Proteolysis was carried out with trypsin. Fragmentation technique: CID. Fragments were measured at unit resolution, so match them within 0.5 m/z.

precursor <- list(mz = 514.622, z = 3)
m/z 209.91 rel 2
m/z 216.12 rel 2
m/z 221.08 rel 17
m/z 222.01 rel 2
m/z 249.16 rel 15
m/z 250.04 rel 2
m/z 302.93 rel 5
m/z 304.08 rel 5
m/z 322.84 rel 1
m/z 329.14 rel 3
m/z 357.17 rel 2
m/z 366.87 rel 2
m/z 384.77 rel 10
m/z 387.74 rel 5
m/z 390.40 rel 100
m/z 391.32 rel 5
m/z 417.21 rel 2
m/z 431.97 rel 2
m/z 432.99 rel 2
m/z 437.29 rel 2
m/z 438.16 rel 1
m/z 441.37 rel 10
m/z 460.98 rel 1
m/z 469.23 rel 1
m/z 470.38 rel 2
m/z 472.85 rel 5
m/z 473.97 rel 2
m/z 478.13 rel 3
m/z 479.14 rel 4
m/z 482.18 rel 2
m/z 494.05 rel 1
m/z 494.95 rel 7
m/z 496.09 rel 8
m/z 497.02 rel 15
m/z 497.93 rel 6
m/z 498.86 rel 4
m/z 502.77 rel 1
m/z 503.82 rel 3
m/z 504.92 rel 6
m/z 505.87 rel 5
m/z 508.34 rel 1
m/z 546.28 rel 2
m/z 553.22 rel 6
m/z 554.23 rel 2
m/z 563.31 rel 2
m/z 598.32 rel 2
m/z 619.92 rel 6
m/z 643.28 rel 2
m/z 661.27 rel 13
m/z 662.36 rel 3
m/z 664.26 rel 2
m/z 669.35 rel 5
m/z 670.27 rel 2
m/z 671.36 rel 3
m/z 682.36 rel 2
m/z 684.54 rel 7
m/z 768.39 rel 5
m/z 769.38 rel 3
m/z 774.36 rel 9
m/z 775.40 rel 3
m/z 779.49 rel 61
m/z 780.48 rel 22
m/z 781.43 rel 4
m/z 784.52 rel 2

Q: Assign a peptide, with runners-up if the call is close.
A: {"SKPTLAAVIDELER": "99%"}

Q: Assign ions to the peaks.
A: {"y5": 661.27, "b9²⁺": 441.37, "b8²⁺": 384.77, "y6": 774.36, "b12²⁺": 619.92, "b8": 768.39, "y2": 304.08, "b7": 669.35, "y8²⁺": 472.85, "y6 isotope": 775.40, "y5 isotope": 662.36, "b7 isotope": 670.27, "y5-H2O": 643.28, "y7²⁺": 437.29, "y3": 417.21, "b2": 216.12}